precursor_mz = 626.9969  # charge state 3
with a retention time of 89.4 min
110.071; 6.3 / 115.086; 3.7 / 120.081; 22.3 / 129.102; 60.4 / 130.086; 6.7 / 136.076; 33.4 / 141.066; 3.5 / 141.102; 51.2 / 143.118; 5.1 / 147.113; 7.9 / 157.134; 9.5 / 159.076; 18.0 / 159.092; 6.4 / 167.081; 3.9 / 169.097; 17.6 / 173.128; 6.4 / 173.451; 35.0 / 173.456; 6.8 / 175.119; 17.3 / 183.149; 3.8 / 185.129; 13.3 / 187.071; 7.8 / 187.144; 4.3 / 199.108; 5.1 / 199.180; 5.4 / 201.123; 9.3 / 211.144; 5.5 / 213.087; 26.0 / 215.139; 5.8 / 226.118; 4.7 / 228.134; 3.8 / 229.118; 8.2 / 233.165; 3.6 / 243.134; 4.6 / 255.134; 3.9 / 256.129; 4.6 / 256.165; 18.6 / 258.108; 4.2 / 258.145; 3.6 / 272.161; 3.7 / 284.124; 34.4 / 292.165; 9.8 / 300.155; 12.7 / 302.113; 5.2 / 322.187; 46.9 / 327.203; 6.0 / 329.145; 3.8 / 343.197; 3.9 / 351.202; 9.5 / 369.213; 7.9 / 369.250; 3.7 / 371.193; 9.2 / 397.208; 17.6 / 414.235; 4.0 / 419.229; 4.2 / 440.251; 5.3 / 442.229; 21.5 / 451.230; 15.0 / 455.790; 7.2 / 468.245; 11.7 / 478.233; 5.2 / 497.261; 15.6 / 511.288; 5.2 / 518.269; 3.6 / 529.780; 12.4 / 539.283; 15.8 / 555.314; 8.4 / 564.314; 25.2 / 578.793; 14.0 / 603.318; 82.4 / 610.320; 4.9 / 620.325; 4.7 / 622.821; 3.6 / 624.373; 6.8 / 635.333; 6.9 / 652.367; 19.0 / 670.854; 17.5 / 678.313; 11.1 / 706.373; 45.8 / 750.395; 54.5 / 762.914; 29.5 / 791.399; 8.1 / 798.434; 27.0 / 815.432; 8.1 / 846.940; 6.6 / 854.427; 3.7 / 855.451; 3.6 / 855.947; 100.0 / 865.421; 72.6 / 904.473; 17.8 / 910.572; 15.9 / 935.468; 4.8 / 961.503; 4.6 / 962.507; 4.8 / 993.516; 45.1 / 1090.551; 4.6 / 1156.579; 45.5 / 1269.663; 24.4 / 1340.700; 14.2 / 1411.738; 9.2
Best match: APN[+0.9840]AIAALYKDWLEFR, tentative; else APN[+0.9840]AIAALYKDWIEFR, tentative
The I/L forms fit the peaks equally well.
Observed mass: 1877.969 Da
Annotated peaks for the leading candidate: 120.08 imm(F), 136.08 imm(Y), 141.10 a2, 157.13 internal AI-CO, 159.08 internal N[+0.9840]A-CO, 159.09 imm(W), 169.10 b2, 175.12 y1, 185.13 internal AI, 187.07 internal N[+0.9840]A, 213.09 internal PN[+0.9840], 215.14 internal LE-CO, 226.12 y3^2, 243.13 internal LE, 256.13 a3, 256.17 internal AIA, 284.12 b3, 292.17 internal YK, 300.16 internal N[+0.9840]AI, 302.11 internal DW, 322.19 y2, 327.20 internal AIAA, 369.25 internal IAAL, 371.19 internal N[+0.9840]AIA, 397.21 internal PN[+0.9840]AI, 419.23 internal AALY, 440.25 a5, 451.23 y3, 468.25 b5, 497.26 y7^2, 511.29 a6, 539.28 b6, 564.31 y4, 578.79 y8^2, 603.32 y15^3, 610.32 b7, 635.33 y9^2, 670.85 y10^2, 706.37 y11^2, 750.40 y5, 762.91 y12^2, 798.43 y13^2, 846.94 y14-H2O^2, 855.95 y14^2, 865.42 y6, 904.47 y15^2, 993.52 y7, 1156.58 y8, 1269.66 y9, 1340.70 y10, 1411.74 y11

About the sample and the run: The study covers Sulfurospirillum multivorans and Sulfurospirillum cavolei NBRC 109482. Recorded for this sample: material: cells; extract: crude extract, short SDS gel cleanup. Protease used: trypsin. Instrument: Orbitrap Fusion (fragmentation by HCD).